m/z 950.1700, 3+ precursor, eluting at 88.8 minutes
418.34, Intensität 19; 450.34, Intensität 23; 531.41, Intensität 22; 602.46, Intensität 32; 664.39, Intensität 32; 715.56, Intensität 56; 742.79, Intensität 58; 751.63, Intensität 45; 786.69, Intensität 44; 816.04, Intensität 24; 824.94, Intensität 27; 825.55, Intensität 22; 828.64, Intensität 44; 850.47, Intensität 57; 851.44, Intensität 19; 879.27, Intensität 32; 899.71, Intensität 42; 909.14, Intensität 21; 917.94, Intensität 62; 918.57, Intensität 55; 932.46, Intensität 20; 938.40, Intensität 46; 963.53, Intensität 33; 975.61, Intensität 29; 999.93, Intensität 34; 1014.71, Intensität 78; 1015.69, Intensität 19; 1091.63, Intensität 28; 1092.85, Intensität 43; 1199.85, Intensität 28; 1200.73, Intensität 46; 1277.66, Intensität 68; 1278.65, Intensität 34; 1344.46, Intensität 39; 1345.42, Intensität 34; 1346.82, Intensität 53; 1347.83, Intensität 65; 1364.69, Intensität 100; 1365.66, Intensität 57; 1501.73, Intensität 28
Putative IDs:
#1 (+304.21)-LIALLAN(+0.98)GEFHSGEQLGETLGMSR: 0.99
Modified residues: a TMTpro tag on the N-terminus and deamidation on N7
Explained intensity: 75%
Cleavages seen: 16 of 23
Species: Escherichia coli
Measured neutral mass: 2847.488 Da
Order taken from the database: G8-E9, G13-E14, G17-E18, T19-L20, G21-R24
Fragment annotation:
450.34,y4
664.39,y6 +TL
850.47,y8 +GE
963.53,y9 +L
1091.63,y10 +Q
1277.66,y12 +GE
1364.69,y13 +S
1501.73,y14 +H
751.63,y14^2+
824.94,y15^2+ +F
917.94,y17^2+ +GE
975.61,y18^2+ +N(+0.98)
418.34,b1 +(+304.21)-L
531.41,b2 +I
602.46,b3 +A
715.56,b4 +L
828.64,b5 +L
899.71,b6 +A
1014.71,b7 +N(+0.98)
1200.73,b9 +GE
1347.83,b10 +F
786.69,b12^2+ +HS
879.27,b14^2+ +GE
999.93,b16^2+ +QL
816.04,y15-H2O^2+
909.14,y17-H2O^2+
851.44,y8 isotope
1015.69,b7 isotope
1278.65,y12 isotope
1365.66,y13 isotope

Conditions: The material is from Homo sapiens. Conditions of this sample: strain: neuroblastoma cell line expressing inducible ALK-BirA*; material: cells; extract: streptavidin pull-down of biotinylated proteins. Proteolysis was carried out with trypsin. Spectra were acquired by CID fragmentation; the instrument was Orbitrap Fusion Lumos. Fragment masses are of low resolution, good to about 0.5 m/z.